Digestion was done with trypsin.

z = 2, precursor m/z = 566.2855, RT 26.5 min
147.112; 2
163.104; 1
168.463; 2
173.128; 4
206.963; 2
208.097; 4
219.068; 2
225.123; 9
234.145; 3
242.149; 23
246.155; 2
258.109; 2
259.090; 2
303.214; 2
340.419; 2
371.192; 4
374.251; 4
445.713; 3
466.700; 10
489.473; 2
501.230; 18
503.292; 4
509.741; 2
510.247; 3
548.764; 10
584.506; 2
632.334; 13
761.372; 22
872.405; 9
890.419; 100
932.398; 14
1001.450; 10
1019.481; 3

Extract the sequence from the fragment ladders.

The precursor is at m/z 566.2855, its charge is 2+, and its neutral mass is 1130.556 Da.

y ladder as read from the C-terminus, with water plus a proton (19.018) as the base:
y1 147.112: +128.094 = K
y2 303.214: +156.102 = R
y3 374.251: +71.037 = A
y4 503.292: +129.041 = E
y5 632.334: +129.042 = E
y6 761.372: +129.038 = E
y7 890.419: +129.047 = E
Mass difference, last y ion to MH+: 241.14 = a gap consistent with L/I + Q

From a start of one proton (1.007), the b ions read from the N-terminal end:
b2 242.149: +241.142 = a gap consistent with L/I + Q
b3 371.192: +129.043 = E

Partial sequence: (241.142 Da)EEEEARK.

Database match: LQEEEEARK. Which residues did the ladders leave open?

LQ weighs 241.143, for the gap of 241.142.
Total: 1130.557 Da calculated, 1130.556 Da from the precursor.

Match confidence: 0.99
Annotated peaks:
- 147.11: y1
- 303.21: y2
- 374.25: y3
- 503.29: y4
- 632.33: y5
- 761.37: y6
- 890.42: y7
- 445.71: y7²⁺
- 509.74: y8²⁺
- 242.15: b2
- 371.19: b3
- 872.41: y7-H2O
- 1001.45: y8-NH3
- 501.23: y8-NH3²⁺
- 225.12: b2-NH3
- 258.11: int QE
- 259.09: int EE